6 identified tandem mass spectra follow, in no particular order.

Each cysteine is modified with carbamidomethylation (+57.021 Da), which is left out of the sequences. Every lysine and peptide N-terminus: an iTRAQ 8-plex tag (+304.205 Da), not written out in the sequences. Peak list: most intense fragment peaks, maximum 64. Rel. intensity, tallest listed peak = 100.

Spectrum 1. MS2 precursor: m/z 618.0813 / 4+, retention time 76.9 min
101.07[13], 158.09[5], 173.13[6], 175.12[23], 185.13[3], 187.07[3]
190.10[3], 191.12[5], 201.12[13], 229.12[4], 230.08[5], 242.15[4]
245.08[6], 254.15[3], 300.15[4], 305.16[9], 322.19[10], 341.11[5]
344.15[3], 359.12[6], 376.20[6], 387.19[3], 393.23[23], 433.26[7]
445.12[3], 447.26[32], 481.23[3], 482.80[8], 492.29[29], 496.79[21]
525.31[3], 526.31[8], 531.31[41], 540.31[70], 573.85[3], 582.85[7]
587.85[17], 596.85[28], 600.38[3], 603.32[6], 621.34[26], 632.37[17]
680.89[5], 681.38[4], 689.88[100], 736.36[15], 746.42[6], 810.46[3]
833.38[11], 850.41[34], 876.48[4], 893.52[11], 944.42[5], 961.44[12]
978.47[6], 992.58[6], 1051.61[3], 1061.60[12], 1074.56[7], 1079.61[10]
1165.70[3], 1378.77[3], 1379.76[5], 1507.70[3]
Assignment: GRVFEVSLADLQNDEVAFR
ID confidence: very high
Alternative assignments: none
Peak assignments:
immonium Q 101.07
y1-NH3 158.09
int SL-CO 173.13
y1 175.12
int LA 185.13
int AD 187.07
int SL 201.12
int EV 229.12
int ND 230.08
int LQ 242.15
int DE 245.08
int LAD 300.15
y2-NH3 305.16
y2 322.19
int NDE-H2O 341.11
int DEV 344.15
int NDE 359.12
y3-NH3 376.20
int SLAD 387.19
y3 393.23
b5^2 447.26
y8-NH3^2 481.23
y4 492.29
b6^2 496.79
b7-H2O^2 531.31
b7^2 540.31
b8-H2O^2 587.85
b8^2 596.85
b3-NH3 600.38
y5-H2O 603.32
y5 621.34
b9^2 632.37
b10-H2O^2 680.89
b10-NH3^2 681.38
b10^2 689.88
y6 736.36
b11^2 746.42
b12^2 810.46
y7-NH3 833.38
y7 850.41
b5-NH3 876.48
b5 893.52
y8-NH3 961.44
y8 978.47
b6 992.58
a7 1051.61
b7-H2O 1061.60
b17^2 1074.56
b7 1079.61
b10 1378.77
b10 isotope 1379.76

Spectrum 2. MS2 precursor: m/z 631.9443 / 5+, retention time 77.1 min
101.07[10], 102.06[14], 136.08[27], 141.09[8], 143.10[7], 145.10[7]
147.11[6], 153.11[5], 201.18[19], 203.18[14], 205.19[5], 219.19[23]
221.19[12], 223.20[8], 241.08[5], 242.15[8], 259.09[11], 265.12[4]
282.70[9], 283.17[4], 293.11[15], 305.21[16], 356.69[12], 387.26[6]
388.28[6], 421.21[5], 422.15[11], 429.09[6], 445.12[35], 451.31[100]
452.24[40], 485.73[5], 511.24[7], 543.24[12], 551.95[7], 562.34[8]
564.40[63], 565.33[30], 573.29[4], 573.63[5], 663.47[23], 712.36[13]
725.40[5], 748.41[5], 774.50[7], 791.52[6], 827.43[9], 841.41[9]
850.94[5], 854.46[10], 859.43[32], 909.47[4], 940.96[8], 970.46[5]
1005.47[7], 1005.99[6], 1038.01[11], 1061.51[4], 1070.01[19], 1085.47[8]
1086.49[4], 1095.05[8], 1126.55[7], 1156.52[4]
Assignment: M[Oxidation]LM[Oxidation]EEDAEKYEELLQVIK
ID confidence: very high
Alternative assignments: none
Peak assignments:
immonium Q 101.07
immonium E 102.06
immonium Y 136.08
int EE-H2O 241.08
int LQ 242.15
int EE 259.09
int YE-CO 265.12
y2^2 282.70
int YE 293.11
cleaved tag 305.21
int YEE 422.15
y1 451.31
b1 452.24
int EK 562.34
y2 564.40
b2 565.33
y3 663.47
b3 712.36
int EKY 725.40
int DAEK 748.41
y4-NH3 774.50
y4 791.52
b4 841.41
int EKYE 854.46
b9^2 859.43
b10^2 940.96
b5 970.46
b11^2 1005.47
b11^2 isotope 1005.99
b12-NH3^2 1061.51
b12^2 1070.01
b6 1085.47
b6 isotope 1086.49
b13^2 1126.55
b7 1156.52

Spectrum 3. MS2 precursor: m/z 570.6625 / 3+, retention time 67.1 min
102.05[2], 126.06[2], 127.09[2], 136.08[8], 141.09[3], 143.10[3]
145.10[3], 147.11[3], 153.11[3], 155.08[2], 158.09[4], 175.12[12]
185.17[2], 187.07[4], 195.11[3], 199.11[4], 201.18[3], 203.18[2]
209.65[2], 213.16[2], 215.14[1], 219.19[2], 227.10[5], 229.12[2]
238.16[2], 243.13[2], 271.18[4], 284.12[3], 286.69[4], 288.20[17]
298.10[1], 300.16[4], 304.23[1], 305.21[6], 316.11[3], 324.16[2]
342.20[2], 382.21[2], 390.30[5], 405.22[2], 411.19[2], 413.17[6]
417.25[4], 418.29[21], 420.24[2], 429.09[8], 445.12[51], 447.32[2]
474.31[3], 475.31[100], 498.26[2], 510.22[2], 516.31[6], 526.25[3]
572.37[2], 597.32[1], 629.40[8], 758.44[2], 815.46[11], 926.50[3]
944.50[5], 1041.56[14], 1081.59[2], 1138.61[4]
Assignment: LGPPPEGELVELR
ID confidence: very high
Alternative assignments: none
Peak assignments:
immonium E 102.05
int GP-CO 127.09
int GP 155.08
y1-NH3 158.09
y1 175.12
int LV-CO 185.17
int EG 187.07
int PP 195.11
int PE-CO 199.11
int LV 213.16
int EL-CO 215.14
int PE 227.10
int VE 229.12
int EL 243.13
y2-NH3 271.18
int PEG 284.12
y2 288.20
int EGE-H2O 298.10
int GEL 300.16
cleaved tag 305.21
int EGE 316.11
int PPE 324.16
int ELV 342.20
a1 390.30
int PEGE 413.17
y3 417.25
b1 418.29
a2 447.32
b2 475.31
int PPEGE 510.22
y4 516.31
int PEGEL 526.25
b3 572.37
y5 629.40
y6 758.44
y7 815.46
y8-H2O 926.50
y8 944.50
y9 1041.56
b8 1081.59
y10 1138.61

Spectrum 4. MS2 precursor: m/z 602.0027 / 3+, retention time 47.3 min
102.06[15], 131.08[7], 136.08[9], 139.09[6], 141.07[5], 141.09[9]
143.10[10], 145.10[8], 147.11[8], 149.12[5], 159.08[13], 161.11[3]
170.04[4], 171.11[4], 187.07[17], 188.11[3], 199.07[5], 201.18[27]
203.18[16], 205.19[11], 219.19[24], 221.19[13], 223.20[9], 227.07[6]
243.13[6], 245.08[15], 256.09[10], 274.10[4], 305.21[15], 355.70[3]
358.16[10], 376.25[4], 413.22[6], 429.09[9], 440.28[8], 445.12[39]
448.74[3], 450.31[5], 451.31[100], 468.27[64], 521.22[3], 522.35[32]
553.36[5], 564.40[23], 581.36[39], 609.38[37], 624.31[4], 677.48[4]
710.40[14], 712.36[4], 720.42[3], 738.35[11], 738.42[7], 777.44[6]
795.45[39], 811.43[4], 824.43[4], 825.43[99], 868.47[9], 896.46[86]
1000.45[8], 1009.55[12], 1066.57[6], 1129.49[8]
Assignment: YIEDAIGESAK
ID confidence: very high
Alternative assignments: none
Peak assignments:
immonium E 102.06
int SA-CO 131.08
immonium Y 136.08
int SA-H2O 141.07
int SA 159.08
int IG 171.11
int DA 187.07
int ED-H2O 227.07
int IE 243.13
int ED 245.08
int GES-H2O 256.09
int GES 274.10
cleaved tag 305.21
int IED 358.16
a1 440.28
y1 451.31
b1 468.27
y2 522.35
a2 553.36
b2 581.36
y3 609.38
b3 710.40
y4-H2O 720.42
y4 738.42
y5-H2O 777.44
y5 795.45
b4 825.43
a5 868.47
b5 896.46
b6 1009.55
b7 1066.57

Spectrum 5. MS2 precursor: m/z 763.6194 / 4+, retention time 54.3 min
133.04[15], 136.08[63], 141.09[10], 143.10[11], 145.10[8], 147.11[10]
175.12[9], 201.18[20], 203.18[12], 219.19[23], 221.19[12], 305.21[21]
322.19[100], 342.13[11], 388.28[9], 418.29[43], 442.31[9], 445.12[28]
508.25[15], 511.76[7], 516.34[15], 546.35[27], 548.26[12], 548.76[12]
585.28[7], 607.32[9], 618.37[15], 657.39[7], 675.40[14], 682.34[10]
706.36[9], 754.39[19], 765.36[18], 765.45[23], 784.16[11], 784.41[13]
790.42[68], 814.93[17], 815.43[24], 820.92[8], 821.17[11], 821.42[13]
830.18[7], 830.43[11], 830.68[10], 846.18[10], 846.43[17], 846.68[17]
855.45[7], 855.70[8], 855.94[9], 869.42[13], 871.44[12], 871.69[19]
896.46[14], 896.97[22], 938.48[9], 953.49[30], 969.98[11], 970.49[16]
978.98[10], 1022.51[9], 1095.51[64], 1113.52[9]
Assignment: LQEDYCM[Oxidation]YTKPEDFVADFR
ID confidence: very high
Alternative assignments: none
Peak assignments:
immonium C(cam) 133.04
immonium Y 136.08
y1 175.12
cleaved tag 305.21
y2 322.19
int PED 342.13
b1 418.29
y4 508.25
b2 546.35
y9^2 548.26
y9^2 isotope 548.76
y5 607.32
b3-H2O 657.39
b3 675.40
y6 754.39
b4 790.42
y11^2 814.93
y11^2 isotope 815.43
y7 869.42
y12^2 896.46
y12^2 isotope 896.97
b5 953.49
y13^2 969.98
y13^2 isotope 970.49
b10^2 978.98
y9 1095.51
b6 1113.52

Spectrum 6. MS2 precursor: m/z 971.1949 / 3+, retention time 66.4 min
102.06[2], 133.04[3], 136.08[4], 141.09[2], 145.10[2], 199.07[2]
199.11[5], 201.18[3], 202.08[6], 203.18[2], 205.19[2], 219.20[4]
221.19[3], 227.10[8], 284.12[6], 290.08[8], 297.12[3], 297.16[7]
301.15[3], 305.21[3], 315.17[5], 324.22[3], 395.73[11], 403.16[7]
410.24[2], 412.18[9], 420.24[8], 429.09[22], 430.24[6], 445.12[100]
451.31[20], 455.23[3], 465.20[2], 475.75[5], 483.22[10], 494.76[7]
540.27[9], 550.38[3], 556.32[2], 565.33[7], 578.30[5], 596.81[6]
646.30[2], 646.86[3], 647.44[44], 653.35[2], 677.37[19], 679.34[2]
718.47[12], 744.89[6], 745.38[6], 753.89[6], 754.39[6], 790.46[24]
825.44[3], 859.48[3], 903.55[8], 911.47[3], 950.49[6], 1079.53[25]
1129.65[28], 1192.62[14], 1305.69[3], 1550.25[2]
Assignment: DGTVLCELINSLYPEGQAPVK
ID confidence: very high
Alternative assignments: none
Peak assignments:
immonium E 102.06
immonium C(cam) 133.04
immonium Y 136.08
int PE-CO 199.11
int NS 202.08
int PE 227.10
int PEG 284.12
int CE 290.08
int QAP 297.16
cleaved tag 305.21
int INS 315.17
y3^2 324.22
int LCE 403.16
int PEGQ 412.18
b1 420.24
y1 451.31
int PEGQA 483.22
y2 550.38
y8-H2O^2 556.32
y8^2 565.33
b3 578.30
y9^2 646.86
y3 647.44
b4 677.37
y4 718.47
b5 790.46
y6 903.55
b6 950.49
b7 1079.53
y8 1129.65
b8 1192.62
b9 1305.69

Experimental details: Taxon: Rattus rattus. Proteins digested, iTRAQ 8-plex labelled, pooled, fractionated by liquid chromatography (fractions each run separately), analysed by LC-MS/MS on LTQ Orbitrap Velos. Enzymatic digestion was performed using trypsin. Data were collected with HCD fragmentation on LTQ Orbitrap Velos.